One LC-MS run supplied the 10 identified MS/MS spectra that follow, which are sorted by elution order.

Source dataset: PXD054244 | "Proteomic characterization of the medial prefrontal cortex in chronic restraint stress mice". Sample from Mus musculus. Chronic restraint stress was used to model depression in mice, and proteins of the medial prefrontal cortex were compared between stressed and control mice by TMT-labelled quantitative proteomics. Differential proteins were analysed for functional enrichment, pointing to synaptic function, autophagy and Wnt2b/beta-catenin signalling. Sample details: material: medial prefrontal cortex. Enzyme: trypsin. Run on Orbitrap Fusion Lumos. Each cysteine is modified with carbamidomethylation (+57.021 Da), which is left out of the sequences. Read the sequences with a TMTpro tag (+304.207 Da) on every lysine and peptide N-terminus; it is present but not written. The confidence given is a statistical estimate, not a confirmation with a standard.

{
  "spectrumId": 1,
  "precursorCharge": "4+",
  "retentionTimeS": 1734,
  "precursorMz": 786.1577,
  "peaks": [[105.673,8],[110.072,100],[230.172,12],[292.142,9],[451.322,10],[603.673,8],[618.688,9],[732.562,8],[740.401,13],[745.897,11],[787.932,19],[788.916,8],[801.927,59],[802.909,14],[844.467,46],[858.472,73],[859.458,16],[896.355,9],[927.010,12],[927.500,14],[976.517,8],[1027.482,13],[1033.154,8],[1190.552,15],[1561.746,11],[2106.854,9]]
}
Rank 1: TSPTSGEGTRPGGIIHVYGDDSSDK
Est. probability: 90%
Chemical formula: C121[13C]14H215N33[15N]4O48; Observed mass: 3140.602 Da
Marked peaks: 110.072: immonium H, 451.322: y1, 740.401: y4, 801.927: b14^2, 858.472: b15^2, 927.010: b16^2, 976.517: b17^2, 1027.482: y7, 1190.552: y8

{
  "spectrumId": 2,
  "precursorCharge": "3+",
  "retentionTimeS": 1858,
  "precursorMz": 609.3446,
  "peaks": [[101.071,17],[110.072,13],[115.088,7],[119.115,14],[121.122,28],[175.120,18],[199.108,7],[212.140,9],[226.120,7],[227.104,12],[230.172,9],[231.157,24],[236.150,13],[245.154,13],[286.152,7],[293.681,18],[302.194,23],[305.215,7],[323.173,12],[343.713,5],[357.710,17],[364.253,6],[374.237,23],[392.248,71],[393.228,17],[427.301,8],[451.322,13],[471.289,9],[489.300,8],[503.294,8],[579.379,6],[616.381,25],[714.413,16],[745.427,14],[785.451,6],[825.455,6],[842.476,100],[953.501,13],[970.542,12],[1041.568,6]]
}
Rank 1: SPPQAAQPELSLQR
Est. probability: 99%
Chemical formula: C73[13C]7H133N21[15N]2O25; Taxon: Mus musculus; Observed mass: 1825.012 Da
Marked peaks: 101.071: immonium Q, 175.120: y1, 199.108: internal PE-CO, 226.120: internal PQ, 227.104: internal PE, 286.152: y2-NH3, 305.215: cleaved tag, 323.173: internal PPQ, 364.253: a1, 392.248: b1, 471.289: b2-H2O, 489.300: b2, 503.294: y4, 616.381: y5, 714.413: b4, 745.427: y6, 785.451: b5, 825.455: y7-NH3, 842.476: y7, 953.501: y8-NH3, 970.542: y8, 1041.568: y9

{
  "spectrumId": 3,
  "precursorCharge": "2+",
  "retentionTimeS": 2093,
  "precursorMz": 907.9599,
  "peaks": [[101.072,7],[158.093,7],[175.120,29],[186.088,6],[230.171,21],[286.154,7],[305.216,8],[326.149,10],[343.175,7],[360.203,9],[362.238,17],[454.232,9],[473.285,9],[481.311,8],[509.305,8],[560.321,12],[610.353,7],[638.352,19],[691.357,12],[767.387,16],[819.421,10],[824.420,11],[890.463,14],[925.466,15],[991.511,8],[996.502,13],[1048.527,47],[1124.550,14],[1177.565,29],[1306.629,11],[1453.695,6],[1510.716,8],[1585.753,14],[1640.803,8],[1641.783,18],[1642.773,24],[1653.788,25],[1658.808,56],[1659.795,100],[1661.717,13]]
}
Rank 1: GFEEGTAQMSLGQR
Est. probability: 99%
Chemical formula: C70[13C]7H124N20[15N]2O26S; Taxon: Mus musculus; Observed mass: 1813.905 Da
Marked peaks: 101.072: immonium Q, 158.093: y1-NH3, 175.120: y1, 186.088: internal GQ, 286.154: y2-NH3, 305.216: cleaved tag, 343.175: y3-NH3, 360.203: y3, 362.238: b1, 473.285: y4, 481.311: a2, 509.305: b2, 560.321: y5, 610.353: a3, 638.352: b3, 691.357: y6, 767.387: b4, 819.421: y7, 824.420: b5, 890.463: y8, 925.466: b6, 991.511: y9, 996.502: b7, 1048.527: y10, 1124.550: b8, 1177.565: y11, 1306.629: y12, 1453.695: y13, 1640.803: b13

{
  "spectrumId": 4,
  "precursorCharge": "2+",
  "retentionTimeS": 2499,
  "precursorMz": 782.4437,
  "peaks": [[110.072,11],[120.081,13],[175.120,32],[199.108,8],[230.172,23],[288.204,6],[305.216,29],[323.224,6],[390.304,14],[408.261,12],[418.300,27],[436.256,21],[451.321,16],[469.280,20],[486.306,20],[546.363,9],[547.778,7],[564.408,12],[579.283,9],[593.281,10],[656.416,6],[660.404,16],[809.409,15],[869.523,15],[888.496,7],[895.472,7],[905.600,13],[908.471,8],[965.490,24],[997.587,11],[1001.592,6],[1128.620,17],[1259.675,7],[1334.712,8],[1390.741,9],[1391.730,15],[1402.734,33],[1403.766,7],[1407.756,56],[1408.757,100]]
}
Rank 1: MMQGGVGIPTIR
Est. probability: 99%
Chemical formula: C61[13C]7H119N17[15N]2O18S2; Taxon: Mus musculus; Observed mass: 1562.873 Da
Marked peaks: 175.120: y1, 288.204: y2, 305.216: cleaved tag, 408.261: a1, 436.256: b1, 469.280: y4-NH3, 486.306: y4, 656.416: y6, 809.409: b5, 869.523: y9, 908.471: b6, 965.490: b7, 997.587: y10, 1128.620: y11

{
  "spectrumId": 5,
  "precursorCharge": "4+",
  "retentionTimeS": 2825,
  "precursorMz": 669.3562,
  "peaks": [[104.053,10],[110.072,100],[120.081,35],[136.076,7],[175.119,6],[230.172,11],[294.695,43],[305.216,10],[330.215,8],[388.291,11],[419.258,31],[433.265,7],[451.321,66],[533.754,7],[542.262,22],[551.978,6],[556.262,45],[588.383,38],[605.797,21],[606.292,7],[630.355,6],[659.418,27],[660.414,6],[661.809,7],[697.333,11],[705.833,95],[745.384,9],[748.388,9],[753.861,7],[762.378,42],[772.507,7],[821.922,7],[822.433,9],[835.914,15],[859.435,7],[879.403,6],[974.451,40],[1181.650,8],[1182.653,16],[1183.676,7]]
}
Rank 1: NPNDNDHVEAIFMTLAHK
Est. probability: 99%
Chemical formula: C105[13C]14H186N28[15N]4O35S; Taxon: Mus musculus; Observed mass: 2673.396 Da
Marked peaks: 104.053: immonium M, 110.072: immonium H, 120.081: immonium F, 294.695: y2^2, 305.216: cleaved tag, 330.215: y3^2, 419.258: b1, 451.321: y1, 556.262: b7^2, 588.383: y2, 605.797: b8^2, 630.355: b3, 659.418: y3, 661.809: b9-NH3^2, 697.333: b10-NH3^2, 705.833: b10^2, 745.384: b4, 753.861: b11-NH3^2, 762.378: b11^2, 772.507: y4, 835.914: b12^2, 859.435: b5, 974.451: b6

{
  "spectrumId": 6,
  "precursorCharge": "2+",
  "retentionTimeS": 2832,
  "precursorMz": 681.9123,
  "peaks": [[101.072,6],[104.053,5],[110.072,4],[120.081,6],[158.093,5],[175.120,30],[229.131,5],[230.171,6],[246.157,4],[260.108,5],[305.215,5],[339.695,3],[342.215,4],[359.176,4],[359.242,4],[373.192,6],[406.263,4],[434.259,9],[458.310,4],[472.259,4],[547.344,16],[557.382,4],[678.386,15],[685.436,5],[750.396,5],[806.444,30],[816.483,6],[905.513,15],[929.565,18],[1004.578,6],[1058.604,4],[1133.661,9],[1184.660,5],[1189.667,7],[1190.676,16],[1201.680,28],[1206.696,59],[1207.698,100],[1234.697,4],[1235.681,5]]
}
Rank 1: ELMQVVLAR
Est. probability: 99%
Chemical formula: C54[13C]7H108N14[15N]2O16S; Taxon: Mus musculus; Observed mass: 1361.810 Da
Marked peaks: 101.072: immonium Q, 104.053: immonium M, 158.093: y1-NH3, 175.120: y1, 229.131: y2-NH3, 246.157: y2, 305.215: cleaved tag, 342.215: y3-NH3, 359.176: internal MQV, 359.242: y3, 373.192: internal LMQ, 406.263: a1, 434.259: b1, 458.310: y4, 472.259: internal LMQV, 547.344: b2, 557.382: y5, 678.386: b3, 685.436: y6, 806.444: b4, 816.483: y7, 905.513: b5, 929.565: y8, 1004.578: b6

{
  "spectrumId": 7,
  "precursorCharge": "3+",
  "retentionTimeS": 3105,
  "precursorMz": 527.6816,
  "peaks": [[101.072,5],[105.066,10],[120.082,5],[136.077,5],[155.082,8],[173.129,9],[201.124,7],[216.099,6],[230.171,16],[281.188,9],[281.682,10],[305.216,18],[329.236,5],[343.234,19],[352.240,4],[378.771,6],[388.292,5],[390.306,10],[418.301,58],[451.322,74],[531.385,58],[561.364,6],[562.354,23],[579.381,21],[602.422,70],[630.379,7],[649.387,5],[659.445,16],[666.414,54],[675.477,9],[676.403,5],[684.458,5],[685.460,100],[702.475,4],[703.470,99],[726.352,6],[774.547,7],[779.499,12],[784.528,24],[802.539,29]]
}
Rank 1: LLATVLSQK
Est. probability: 99%
Chemical formula: C60[13C]14H131N13[15N]4O19; Taxon: Mus musculus; Observed mass: 1580.023 Da
Marked peaks: 101.072: immonium Q, 173.129: internal TV-CO, 201.124: internal TV, 216.099: internal SQ, 281.682: y2-NH3^2, 305.216: cleaved tag, 390.306: a1, 418.301: b1, 451.322: y1, 531.385: b2, 562.354: y2-NH3, 579.381: y2, 602.422: b3, 649.387: y3-NH3, 666.414: y3, 675.477: a4, 685.460: b4-H2O, 703.470: b4, 774.547: a5, 779.499: y4, 784.528: b5-H2O, 802.539: b5

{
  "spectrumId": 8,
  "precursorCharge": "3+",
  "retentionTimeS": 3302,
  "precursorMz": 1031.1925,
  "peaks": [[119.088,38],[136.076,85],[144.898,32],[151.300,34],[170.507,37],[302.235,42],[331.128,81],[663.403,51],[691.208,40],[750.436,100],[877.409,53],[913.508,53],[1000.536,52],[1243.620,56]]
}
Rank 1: ISSASYSQDVVYLQQQLHAYAMER
Est. probability: 90%
Chemical formula: C130[13C]7H212N34[15N]2O43S; Taxon: Mus musculus; Observed mass: 3090.556 Da
Marked peaks: 136.076: immonium Y, 331.128: internal SQD, 663.403: b4, 750.436: b5, 877.409: y7, 913.508: b6, 1000.536: b7, 1243.620: b9

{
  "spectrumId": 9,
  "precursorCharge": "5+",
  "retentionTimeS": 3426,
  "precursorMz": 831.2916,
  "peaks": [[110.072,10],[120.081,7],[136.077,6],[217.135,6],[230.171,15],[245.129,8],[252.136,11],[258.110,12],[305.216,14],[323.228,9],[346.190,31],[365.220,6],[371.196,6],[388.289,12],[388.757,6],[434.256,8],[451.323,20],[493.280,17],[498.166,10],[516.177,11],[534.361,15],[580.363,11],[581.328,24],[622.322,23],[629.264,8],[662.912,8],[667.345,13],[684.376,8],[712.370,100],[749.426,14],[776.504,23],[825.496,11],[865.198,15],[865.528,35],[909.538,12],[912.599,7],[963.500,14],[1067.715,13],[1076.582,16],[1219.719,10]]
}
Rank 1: EFMPPGLQELIPFVKPAPIDQEPSKK
Est. probability: 90%
Chemical formula: C169[13C]28H315N35[15N]8O50S; Taxon: Mus musculus; Observed mass: 4151.422 Da
Marked peaks: 120.081: immonium F, 217.135: internal PF-CO, 245.129: internal PF, 252.136: internal PPG, 258.110: internal QE, 305.216: cleaved tag, 365.220: internal PPGL, 371.196: internal LQE, 434.256: b1, 451.323: y1, 493.280: internal PPGLQ, 534.361: y4^2, 581.328: b2, 622.322: internal PPGLQE, 662.912: y6^2, 684.376: a3, 712.370: b3, 776.504: internal PFVK, 825.496: y9^2, 865.198: y15^3, 865.528: y15^3 iso1, 909.538: y11^2, 963.500: b6, 1067.715: y4, 1076.582: b7

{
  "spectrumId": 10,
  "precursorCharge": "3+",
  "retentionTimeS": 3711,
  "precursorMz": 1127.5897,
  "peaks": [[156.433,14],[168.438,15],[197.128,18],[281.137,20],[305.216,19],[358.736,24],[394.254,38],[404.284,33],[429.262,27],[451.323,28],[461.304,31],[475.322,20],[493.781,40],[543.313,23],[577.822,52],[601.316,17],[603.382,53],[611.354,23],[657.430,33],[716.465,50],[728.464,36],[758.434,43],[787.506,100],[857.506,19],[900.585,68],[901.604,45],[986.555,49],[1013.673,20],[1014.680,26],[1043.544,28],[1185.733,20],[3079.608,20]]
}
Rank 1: VAQLALLDGPFADLGDGGCYGDLFCK
Est. probability: 90%
Chemical formula: C139[13C]14H236N32[15N]4O45S2; Taxon: Mus musculus; Observed mass: 3379.747 Da
Marked peaks: 305.216: cleaved tag, 404.284: b1, 451.323: y1, 475.322: b2, 603.382: b3, 611.354: y2, 716.465: b4, 758.434: y3, 787.506: b5, 900.585: b6, 1013.673: b7, 1014.680: b7 iso1, 1043.544: y6, 1185.733: b9